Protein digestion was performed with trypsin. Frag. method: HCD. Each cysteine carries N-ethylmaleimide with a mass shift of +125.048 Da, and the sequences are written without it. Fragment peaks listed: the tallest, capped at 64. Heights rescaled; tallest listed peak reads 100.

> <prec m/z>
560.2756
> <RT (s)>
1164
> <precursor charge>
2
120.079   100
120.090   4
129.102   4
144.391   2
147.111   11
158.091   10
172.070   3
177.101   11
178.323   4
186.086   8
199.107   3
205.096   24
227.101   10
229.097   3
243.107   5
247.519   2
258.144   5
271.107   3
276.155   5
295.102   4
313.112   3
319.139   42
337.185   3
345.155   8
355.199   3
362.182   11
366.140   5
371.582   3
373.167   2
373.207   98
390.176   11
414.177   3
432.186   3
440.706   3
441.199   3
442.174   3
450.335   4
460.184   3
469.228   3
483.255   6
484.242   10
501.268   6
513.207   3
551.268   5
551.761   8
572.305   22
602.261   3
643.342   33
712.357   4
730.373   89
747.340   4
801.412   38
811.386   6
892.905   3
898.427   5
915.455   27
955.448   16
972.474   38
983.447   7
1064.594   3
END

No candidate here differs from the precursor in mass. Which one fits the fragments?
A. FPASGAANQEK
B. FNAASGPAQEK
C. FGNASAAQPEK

Option C: FGNASAAQPEK. In terms of matched b and y ions, the counts are 3 for A, 4 for B and 14 for C.

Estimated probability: 99%
Peaks accounted for:
- immonium F, 120.079
- y1-H2O, 129.102
- y1, 147.111
- NA-CO internal, 158.091
- GN internal, 172.070
- a2, 177.101
- NA internal, 186.086
- PE-CO internal, 199.107
- b2, 205.096
- PE internal, 227.101
- GNA internal, 243.107
- y2-H2O, 258.144
- y2, 276.155
- b3, 319.139
- y3-H2O, 355.199
- a4, 362.182
- y3, 373.207
- b4, 390.176
- b5-NH3, 460.184
- y4-H2O, 483.255
- y4-NH3, 484.242
- y4, 501.268
- prec-H2O++, 551.268
- prec-NH3++, 551.761
- y5, 572.305
- b7-NH3, 602.261
- y6, 643.342
- y7-H2O, 712.357
- y7, 730.373
- b8, 747.340
- y8, 801.412
- y9-NH3, 898.427
- y9, 915.455
- y10-NH3, 955.448
- y10, 972.474